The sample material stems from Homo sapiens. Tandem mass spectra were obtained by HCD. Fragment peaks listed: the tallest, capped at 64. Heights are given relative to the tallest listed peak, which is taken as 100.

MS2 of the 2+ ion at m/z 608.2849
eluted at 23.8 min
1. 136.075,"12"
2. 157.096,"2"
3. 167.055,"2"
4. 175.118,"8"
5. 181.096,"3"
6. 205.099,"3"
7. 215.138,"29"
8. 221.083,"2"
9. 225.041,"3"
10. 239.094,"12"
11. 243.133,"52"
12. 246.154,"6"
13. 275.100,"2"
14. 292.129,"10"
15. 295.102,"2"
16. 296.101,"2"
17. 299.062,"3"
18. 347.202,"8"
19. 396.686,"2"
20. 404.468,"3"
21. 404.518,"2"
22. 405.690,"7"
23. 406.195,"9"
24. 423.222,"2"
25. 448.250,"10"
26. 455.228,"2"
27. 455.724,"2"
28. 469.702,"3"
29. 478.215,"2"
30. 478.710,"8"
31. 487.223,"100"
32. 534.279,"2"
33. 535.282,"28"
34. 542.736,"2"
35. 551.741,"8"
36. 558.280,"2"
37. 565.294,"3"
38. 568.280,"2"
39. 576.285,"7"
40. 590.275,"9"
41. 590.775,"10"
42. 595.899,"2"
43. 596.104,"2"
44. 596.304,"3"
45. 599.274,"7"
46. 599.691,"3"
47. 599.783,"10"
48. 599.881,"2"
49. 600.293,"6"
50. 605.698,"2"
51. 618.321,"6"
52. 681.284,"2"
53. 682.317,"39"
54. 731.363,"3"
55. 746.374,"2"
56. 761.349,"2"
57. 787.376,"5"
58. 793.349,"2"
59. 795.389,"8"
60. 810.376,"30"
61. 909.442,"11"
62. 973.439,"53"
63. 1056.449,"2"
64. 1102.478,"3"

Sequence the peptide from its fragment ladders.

The precursor m/z of 608.2849 at charge 2+ translates to a neutral mass of 1214.555 Da.

The y ladder begins at 19.018 (water plus a proton) and is read from the C-terminus:
y1 175.118: +156.100 = R
y2 246.154: +71.036 = A
y3 347.202: +101.048 = T
y4 448.250: +101.048 = T
y5 535.282: +87.032 = S
y6 682.317: +147.035 = M(+15.99)
y7 810.376: +128.059 = Q
y8 973.439: +163.063 = Y
y9 1102.478: +129.039 = E
Going from the last y ion to the whole peptide (MH+): 113.08 = L/I

Stepping through the b ions from the N-terminus, beginning from a proton (1.007):
b2 243.133: +242.126 = a gap (could be E + L/I, or K + N, in either order)
b3 406.195: +163.062 = Y
b5 681.284: +275.089 = a gap (could be M(+15.99) + Q, in either order)

Match: LEYQM(ox)STTAR, calculated mass 1214.560 Da. Note that the steps do not separate L from I.

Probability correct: 99%
Peaks accounted for:
ion	m/z
immonium Y	136.075
y1	175.118
a2	215.138
b2	243.133
y2	246.154
internal YQ	292.129
y3	347.202
y7-H2O^2+	396.686
y7^2+	405.690
b3	406.195
y4	448.250
y8-H2O^2+	478.215
y8-NH3^2+	478.710
y8^2+	487.223
y5	535.282
y9-H2O^2+	542.736
y9^2+	551.741
p-CH4SO^2+	576.285
p-H2O^2+	599.274
y6-CH4SO	618.321
b5	681.284
y6	682.317
y7-CH4SO	746.374
y7-NH3	793.349
y7	810.376
y8-CH4SO	909.442
y8	973.439
y9	1102.478